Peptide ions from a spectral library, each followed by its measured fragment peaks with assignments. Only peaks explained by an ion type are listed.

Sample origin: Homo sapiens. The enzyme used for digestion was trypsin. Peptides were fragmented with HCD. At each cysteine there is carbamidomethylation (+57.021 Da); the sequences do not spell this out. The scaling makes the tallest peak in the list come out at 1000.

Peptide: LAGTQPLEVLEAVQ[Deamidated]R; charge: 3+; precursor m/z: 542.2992
(1154.636, 125) (y10+)
(944.499, 415) (y8+)
(926.491, 63) (y8-H2O+)
(909.497, 99) (b9+)
(891.486, 78) (b9-H2O+)
(815.460, 321) (y7+)
(810.428, 184) (b8+)
(792.418, 86) (b8-H2O+)
(716.390, 591) (y6+)
(681.389, 97) (b7+)
(603.306, 1000) (y5+)
(585.292, 117) (y5-H2O+)
(568.306, 85) (b6+)
(550.295, 39) (b6-H2O+)
(474.262, 611) (y4+)
(471.252, 316) (b5+)
(454.229, 35) (b5-NH3+)
(453.240, 149) (b5-H2O+)
(439.255, 68) (int. PLEV)
(403.229, 204) (y3+)
(343.197, 60) (b4+)
(340.188, 213) (int. PLE)
(325.185, 62) (b4-H2O+)
(304.160, 106) (y2+)
(287.133, 68) (y2-NH3+)
(243.133, 219) (int. LE)
(242.149, 66) (b3+)
(230.113, 39) (int. TQ)
(229.118, 71) (int. EV)
(215.138, 161) (int. LE-CO)
(213.159, 95) (int. VL)
(212.102, 30) (int. TQ-H2O)
(211.143, 122) (int. PL)
(201.123, 91) (int. EV-CO)
(201.086, 66) (int. EA)
(185.164, 113) (int. VL-CO)
(185.128, 138) (b2+)
(183.148, 204) (int. PL-CO)
(175.118, 384) (y1+)
(158.092, 60) (y1-NH3+)
(157.133, 149) (a2+)
Assignment confidence: 0.99

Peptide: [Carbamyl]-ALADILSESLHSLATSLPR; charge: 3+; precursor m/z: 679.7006
(1397.732, 251) (y13+)
(1310.695, 113) (y12+)
(1181.656, 172) (y11+)
(1094.627, 147) (y10+)
(981.542, 719) (y9+)
(962.530, 93) (y18++ isotope)
(962.028, 62) (y18++)
(905.485, 367) (y17++)
(896.477, 96) (y17-H2O++)
(869.965, 391) (y16++)
(844.484, 801) (y8+)
(812.452, 179) (y15++)
(757.454, 281) (y7+)
(755.912, 527) (y14++)
(746.903, 120) (y14-H2O++)
(699.368, 554) (y13++)
(690.862, 96) (y13-NH3++)
(690.362, 84) (y13-H2O++)
(656.352, 100) (y12++ isotope)
(655.854, 97) (y12++)
(646.850, 102) (y12-H2O++)
(644.370, 523) (y6+)
(591.333, 82) (y11++)
(573.331, 298) (y5+)
(547.815, 85) (y10++)
(527.279, 214) (b5+)
(491.275, 211) (y9++)
(482.266, 122) (y9-H2O++)
(472.287, 135) (y4+)
(414.196, 615) (b4+)
(413.239, 97) (int. LADI)
(385.249, 120) (y3+)
(342.201, 65) (int. DIL)
(300.154, 673) (int. LAD)
(299.170, 288) (b3+)
(272.171, 183) (y2+)
(255.144, 122) (y2-NH3+)
(228.133, 1000) (b2+)
(200.138, 156) (a2+)
(175.118, 126) (y1+)
Assignment confidence: 0.99